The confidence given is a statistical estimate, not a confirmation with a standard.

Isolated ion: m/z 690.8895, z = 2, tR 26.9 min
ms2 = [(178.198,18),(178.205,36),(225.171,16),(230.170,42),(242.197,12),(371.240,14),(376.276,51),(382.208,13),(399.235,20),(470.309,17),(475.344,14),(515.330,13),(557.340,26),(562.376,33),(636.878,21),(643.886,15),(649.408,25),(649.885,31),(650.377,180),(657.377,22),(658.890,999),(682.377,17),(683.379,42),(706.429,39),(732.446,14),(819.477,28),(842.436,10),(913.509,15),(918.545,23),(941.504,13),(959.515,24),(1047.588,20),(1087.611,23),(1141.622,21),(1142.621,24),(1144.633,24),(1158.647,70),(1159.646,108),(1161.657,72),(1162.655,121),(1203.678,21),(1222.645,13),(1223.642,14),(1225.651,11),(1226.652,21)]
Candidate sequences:
1) RIEVSM[Oxidation]SSVK[TMT6plex]	0.85
Chemical formula: C55[13C]4H106N15[15N]O19S; Calculated monoisotopic mass: 1379.7645 Da; Error: -0.1 ppm; Intensity explained: 56%; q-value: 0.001; From protein: Galectin-3-binding protein (Lgals3bp, Q07797); Protein positions: 216-225; Residues whose order the peaks leave open: R1-E3, V4-M6
Marked peaks: precursor-CH4SO++ at 658.890 | y1 at 376.276 | whole tag at 230.170 | y3 at 562.376 | y6-CH4SO at 819.477 | y4 at 649.408 | y7-CH4SO at 918.545 | b3 at 399.235 | y8-CH4SO at 1047.588 | precursor-NH3++ at 682.377 | y2 at 475.344 | y5-CH4SO at 732.446 | a3 at 371.240 | b9-CH4SO at 941.504 | b3-NH3 at 382.208 | a2 at 242.197 | b8-CH4SO at 842.436

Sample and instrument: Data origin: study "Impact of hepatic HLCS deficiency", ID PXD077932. The sample under study is from Mus musculus. Conditions of this sample: run type: fraction series; material: liver; genotype: Hlcs floxed; time: 24 h fasted; tmt mix: eGFP-injected control and iCre-injected Hlcs liver knockout; fraction: 22. enzyme=trypsin. MS instrument: Orbitrap Fusion Lumos | fragmentation: HCD.